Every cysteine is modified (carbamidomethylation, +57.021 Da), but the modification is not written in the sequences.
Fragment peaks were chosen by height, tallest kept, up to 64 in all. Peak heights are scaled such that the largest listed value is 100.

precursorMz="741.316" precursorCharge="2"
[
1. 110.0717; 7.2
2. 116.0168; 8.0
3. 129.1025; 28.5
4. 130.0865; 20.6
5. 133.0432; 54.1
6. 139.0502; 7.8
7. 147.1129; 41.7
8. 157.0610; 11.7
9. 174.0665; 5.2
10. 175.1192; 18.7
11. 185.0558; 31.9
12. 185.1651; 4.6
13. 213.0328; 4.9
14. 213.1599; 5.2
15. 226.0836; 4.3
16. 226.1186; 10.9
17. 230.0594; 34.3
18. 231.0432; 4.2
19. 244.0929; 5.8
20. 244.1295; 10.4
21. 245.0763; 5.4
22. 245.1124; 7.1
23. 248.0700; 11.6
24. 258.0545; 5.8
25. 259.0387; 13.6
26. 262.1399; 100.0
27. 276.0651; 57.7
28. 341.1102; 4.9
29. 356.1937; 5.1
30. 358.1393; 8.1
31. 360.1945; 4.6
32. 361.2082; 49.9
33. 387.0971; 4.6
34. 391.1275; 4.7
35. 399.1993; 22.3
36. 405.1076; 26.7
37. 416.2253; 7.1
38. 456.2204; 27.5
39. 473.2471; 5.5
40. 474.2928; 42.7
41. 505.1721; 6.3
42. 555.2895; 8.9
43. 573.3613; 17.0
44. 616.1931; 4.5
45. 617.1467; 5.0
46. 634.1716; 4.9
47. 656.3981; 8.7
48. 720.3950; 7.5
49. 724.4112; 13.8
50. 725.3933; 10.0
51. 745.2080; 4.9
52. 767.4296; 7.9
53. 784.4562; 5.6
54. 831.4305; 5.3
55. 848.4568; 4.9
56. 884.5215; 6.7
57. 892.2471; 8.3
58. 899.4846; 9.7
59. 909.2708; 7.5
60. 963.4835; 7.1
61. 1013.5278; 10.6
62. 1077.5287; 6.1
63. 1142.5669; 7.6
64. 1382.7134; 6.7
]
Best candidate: CDENDQM(+15.99)VLVDK (50%) / CDENDQM(+15.99)VIVDK (50%)
I/L variants: identical fragment masses.
Marked peaks for the first candidate:
y1-18: 129.1025
y1-17: 130.0865
a1: 133.0432
y1: 147.1129
internal VL-28: 185.1651
internal VL: 213.1599
internal EN-18: 226.0836
internal EN: 244.0929
y2-18: 244.1295
internal DE: 245.0763
y2-17: 245.1124
a2: 248.0700
b2-18: 258.0545
y2: 262.1399
b2: 276.0651
internal M(+15.99)VL: 360.1945
y3: 361.2082
b3-18: 387.0971
internal DQM(+15.99): 391.1275
b3: 405.1076
y4: 474.2928
internal NDQM(+15.99): 505.1721
y5: 573.3613
b5-17: 617.1467
b5: 634.1716
y6-64: 656.3981
y6: 720.3950
b6-17: 745.2080
y7-64: 784.4562
y7-17: 831.4305
y7: 848.4568
b7-17: 892.2471
y8-64: 899.4846
b7: 909.2708
y8: 963.4835
y9-64: 1013.5278
y9: 1077.5287
y10-64: 1142.5669

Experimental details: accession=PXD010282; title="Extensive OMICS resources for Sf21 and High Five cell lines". Organisms in this study: Spodoptera frugiperda and Trichoplusia ni. Recorded for this sample: strain: Sf21; material: cells; extract: tryptic peptides, high pH reversed-phase prefractionated; method: MaxQuant Andromeda peak list, HCD FTMS. Proteins were proteolysed with trypsin. These are deconvoluted peaks, so an ion of higher charge, the precursor included, can appear at its 1+ m/z.